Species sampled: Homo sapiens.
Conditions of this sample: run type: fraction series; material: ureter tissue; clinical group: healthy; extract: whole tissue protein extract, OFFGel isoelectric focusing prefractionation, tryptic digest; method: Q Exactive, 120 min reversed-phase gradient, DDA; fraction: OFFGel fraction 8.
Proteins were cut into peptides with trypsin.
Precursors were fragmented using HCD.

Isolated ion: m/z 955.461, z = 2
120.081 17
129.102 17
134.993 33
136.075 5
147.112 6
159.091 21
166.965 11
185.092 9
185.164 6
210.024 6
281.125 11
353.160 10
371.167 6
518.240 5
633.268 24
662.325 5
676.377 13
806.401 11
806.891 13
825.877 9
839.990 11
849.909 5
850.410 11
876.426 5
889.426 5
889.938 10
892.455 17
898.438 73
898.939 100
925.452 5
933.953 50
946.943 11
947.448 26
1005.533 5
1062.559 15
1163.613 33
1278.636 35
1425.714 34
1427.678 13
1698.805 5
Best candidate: [+43.0058]-APSWFDTGLSEMRLEK (almost certain, 99%)
Modifications: carbamylation on the N-terminus
Elemental formula: C84H128N22O27S
Calculated monoisotopic mass: 1908.9040 Da
Matched intensity: 68%
From protein: Alpha-crystallin B chain (CRYAB, P02511)
Location: 57-72
Organism: Homo sapiens
Precursor neutral mass: 1908.907 Da
Order taken from the database: S10-E11, M12-E15
Peak annotations:
120.081 17 imm F
129.102 17 y1-H2O
134.993 33 n/a
136.075 5 n/a
147.112 6 y1
159.091 21 imm W
166.965 11 n/a
185.092 9 internal-PS
185.164 6 n/a
210.024 6 n/a
281.125 11 b3-H2O
353.160 10 n/a
371.167 6 n/a
518.240 5 internal-PSWF
633.268 24 internal-PSWFD
662.325 5 n/a
676.377 13 y5
806.401 11 y13^2+
806.891 13 n/a
825.877 9 n/a
839.990 11 n/a
849.909 5 y14^2+
850.410 11 n/a
876.426 5 n/a
889.426 5 y15-H2O^2+
889.938 10 y15-NH3^2+
892.455 17 y7
898.438 73 y15^2+
898.939 100 y15^2+ M+1
925.452 5 n/a
933.953 50 n/a
946.943 11 p-NH3^2+
947.448 26 n/a
1005.533 5 y8
1062.559 15 y9
1163.613 33 y10
1278.636 35 y11
1425.714 34 y12
1427.678 13 n/a
1698.805 5 y14